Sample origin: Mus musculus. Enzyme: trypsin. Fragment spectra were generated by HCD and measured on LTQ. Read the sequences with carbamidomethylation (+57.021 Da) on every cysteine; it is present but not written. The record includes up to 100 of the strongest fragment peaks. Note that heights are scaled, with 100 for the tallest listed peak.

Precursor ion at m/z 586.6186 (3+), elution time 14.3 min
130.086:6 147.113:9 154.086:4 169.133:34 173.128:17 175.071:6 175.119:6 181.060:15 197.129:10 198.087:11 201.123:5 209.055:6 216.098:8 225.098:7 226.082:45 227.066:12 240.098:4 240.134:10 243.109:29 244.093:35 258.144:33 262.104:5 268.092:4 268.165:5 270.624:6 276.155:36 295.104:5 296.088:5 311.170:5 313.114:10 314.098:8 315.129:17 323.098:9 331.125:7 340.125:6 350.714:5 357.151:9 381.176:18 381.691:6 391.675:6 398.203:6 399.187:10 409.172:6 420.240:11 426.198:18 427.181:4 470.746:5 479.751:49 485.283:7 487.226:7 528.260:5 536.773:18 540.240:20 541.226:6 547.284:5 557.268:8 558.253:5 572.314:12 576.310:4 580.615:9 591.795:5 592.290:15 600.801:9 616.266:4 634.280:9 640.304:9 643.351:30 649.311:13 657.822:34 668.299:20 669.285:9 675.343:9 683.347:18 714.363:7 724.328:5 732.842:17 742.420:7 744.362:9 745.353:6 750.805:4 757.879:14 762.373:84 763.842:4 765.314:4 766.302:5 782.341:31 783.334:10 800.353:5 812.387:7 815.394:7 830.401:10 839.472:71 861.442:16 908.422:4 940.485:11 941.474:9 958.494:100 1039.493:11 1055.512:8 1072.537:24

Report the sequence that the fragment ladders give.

The neutral mass of the precursor (m/z 586.6186, 3+) is 1756.834 Da.

y ladder, starting at 19.018 for water plus a proton, read from the C-terminus:
y1 147.113: +128.095 = K
y2 276.155: +129.042 = E
y4 547.284: +271.129 = a gap (could be D + R, in either order)
y5 675.343: +128.059 = Q
y6 762.373: +87.030 = S
y7 861.442: +99.069 = V
y8 958.494: +97.052 = P
y9 1072.537: +114.043 = N
Remainder from the last y ion to MH+: 685.30 = an unassigned stretch

The b ions, taken from the N-terminus, build up from a proton (1.007):
b2 244.093: +243.086 = a gap (could be D + Q, or E + N, or G + W, in either order)
b3 331.125: +87.032 = S
b5 558.253: +227.128 = a gap (could be A + R, or L/I + N, or Q + V, in either order)
b7 800.353: +242.100 = a gap (could be N + Q, in either order)

Given the precursor mass, the b ion at 558.253 and the y ion at 1072.537 break bonds that are 128.06 apart: Q

Together the steps give {243.086}S{227.128}QNPVSQ{271.129}EK, with each open stretch written as its mass.

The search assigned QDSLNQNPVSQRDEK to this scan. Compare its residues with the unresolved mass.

243.086 Da is QD, whose residues add up to 243.086.
227.128 Da is LN, whose residues add up to 227.127.
271.129 Da is RD, whose residues add up to 271.128.
Whole peptide: calculated 1756.834 Da, measured 1756.834.

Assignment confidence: 99%
Assignments:
130.086: y(1)-NH3
147.113: y(1)
169.133: int. PV-CO
173.128: int. SL-CO
197.129: int. PV
201.123: int. SL
216.098: a(2)
226.082: b(2)-H2O
227.066: b(2)-NH3
243.109: int. NQ
244.093: b(2)
258.144: y(2)-H2O
276.155: y(2)
311.170: int. NPV
313.114: b(3)-H2O
314.098: b(3)-NH3
331.125: b(3)
357.151: int. NQN
381.691: y(6)++
398.203: int. NPVS
426.198: b(4)-H2O
427.181: b(4)-NH3
470.746: y(8)-H2O++
479.751: y(8)++
487.226: int. SQRD
528.260: y(9)-NH3++
536.773: y(9)++
540.240: b(5)-H2O
541.226: b(5)-NH3
547.284: y(4)
558.253: b(5)
580.615: precursor-H2O+++
591.795: y(10)-H2O++
592.290: y(10)-NH3++
600.801: y(10)++
649.311: y(11)-NH3++
657.822: y(11)++
668.299: b(6)-H2O
669.285: b(6)-NH3
675.343: y(5)
683.347: int. PVSQRD
714.363: y(12)++
732.842: b(13)-H2O++
744.362: y(6)-H2O
745.353: y(6)-NH3
757.879: y(13)++
762.373: y(6)
782.341: b(7)-H2O
800.353: b(7)
815.394: y(14)++
861.442: y(7)
940.485: y(8)-H2O
941.474: y(8)-NH3
958.494: y(8)
1055.512: y(9)-NH3
1072.537: y(9)